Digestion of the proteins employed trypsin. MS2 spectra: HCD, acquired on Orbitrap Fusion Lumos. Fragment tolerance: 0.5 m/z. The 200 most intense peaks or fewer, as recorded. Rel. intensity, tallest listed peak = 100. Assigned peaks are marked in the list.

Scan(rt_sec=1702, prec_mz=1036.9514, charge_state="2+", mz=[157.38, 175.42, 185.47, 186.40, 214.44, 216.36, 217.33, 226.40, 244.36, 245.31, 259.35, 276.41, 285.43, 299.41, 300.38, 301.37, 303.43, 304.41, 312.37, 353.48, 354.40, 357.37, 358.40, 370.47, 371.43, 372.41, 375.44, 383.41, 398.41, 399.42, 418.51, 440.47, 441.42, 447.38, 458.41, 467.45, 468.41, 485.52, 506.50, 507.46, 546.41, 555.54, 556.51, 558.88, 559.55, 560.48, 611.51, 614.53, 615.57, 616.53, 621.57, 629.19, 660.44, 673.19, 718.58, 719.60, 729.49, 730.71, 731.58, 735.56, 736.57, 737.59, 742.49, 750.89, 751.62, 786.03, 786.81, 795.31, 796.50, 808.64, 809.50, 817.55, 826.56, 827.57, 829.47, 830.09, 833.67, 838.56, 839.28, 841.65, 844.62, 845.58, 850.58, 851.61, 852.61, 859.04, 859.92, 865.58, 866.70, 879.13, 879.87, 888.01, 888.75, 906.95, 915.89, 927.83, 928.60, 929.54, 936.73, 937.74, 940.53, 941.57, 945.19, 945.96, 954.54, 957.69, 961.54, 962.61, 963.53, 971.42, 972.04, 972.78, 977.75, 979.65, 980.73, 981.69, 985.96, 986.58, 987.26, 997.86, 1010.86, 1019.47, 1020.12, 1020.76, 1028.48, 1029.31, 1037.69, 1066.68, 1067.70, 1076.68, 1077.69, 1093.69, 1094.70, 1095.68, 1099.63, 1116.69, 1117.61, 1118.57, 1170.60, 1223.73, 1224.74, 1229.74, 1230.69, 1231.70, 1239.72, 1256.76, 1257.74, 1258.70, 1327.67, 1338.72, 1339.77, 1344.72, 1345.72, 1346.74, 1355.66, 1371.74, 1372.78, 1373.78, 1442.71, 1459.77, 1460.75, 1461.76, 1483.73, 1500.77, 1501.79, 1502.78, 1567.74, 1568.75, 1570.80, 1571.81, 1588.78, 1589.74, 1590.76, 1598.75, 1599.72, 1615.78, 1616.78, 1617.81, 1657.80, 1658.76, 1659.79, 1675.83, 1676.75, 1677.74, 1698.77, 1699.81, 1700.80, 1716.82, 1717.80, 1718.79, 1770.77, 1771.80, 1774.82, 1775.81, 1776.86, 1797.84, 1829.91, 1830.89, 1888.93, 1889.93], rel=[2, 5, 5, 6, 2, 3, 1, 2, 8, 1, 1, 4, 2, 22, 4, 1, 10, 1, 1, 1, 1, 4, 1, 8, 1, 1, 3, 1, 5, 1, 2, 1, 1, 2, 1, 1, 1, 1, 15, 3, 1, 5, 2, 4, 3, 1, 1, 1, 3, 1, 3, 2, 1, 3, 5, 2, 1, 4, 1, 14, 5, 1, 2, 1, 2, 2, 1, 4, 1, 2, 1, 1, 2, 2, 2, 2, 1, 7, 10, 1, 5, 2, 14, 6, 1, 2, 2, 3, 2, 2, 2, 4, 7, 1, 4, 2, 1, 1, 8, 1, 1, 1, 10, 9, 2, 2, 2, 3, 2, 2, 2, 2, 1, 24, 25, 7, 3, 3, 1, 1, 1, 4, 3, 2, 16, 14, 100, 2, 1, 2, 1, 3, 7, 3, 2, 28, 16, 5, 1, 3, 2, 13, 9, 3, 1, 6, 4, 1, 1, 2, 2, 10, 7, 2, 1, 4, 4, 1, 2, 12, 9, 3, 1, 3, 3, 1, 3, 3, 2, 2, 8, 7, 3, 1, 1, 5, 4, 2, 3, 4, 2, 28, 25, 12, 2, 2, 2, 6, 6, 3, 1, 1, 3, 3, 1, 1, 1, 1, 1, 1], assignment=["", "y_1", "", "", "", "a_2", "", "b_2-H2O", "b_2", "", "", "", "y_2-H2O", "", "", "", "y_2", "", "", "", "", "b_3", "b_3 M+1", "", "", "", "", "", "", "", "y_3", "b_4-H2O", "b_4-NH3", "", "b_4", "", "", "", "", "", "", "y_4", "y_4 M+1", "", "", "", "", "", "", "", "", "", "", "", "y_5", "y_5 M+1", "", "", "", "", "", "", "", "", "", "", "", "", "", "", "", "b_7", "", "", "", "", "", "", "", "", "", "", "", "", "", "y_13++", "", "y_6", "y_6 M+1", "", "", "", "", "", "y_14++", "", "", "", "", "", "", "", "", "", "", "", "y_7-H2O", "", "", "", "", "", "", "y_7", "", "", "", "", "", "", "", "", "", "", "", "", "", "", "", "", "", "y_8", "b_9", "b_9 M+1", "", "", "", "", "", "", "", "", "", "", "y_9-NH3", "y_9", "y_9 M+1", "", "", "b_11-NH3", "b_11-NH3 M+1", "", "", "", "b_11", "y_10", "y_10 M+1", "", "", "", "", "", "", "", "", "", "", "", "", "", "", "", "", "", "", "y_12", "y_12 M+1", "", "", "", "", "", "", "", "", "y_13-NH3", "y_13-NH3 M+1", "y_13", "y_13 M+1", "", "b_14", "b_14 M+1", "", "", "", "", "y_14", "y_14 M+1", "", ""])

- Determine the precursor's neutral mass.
  2071.888 Da, obtained as 2 × (m/z − 1.00728).

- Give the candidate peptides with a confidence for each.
  NELTDEDYNNFYHDKR
Estimated probability: 0.99

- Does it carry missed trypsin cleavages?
  It contains 1, located after K15.

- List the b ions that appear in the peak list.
  b2, b3, b4, b7, b9, b11 and b14.

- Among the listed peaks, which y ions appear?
  y1, y2, y3, y4, y5, y6, y7, y8, y9, y10, y12, y13 and y14.

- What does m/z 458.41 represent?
  The peak at m/z 458.41 comes from b_4, that is, the first 4 residues (NELT), charge 1+.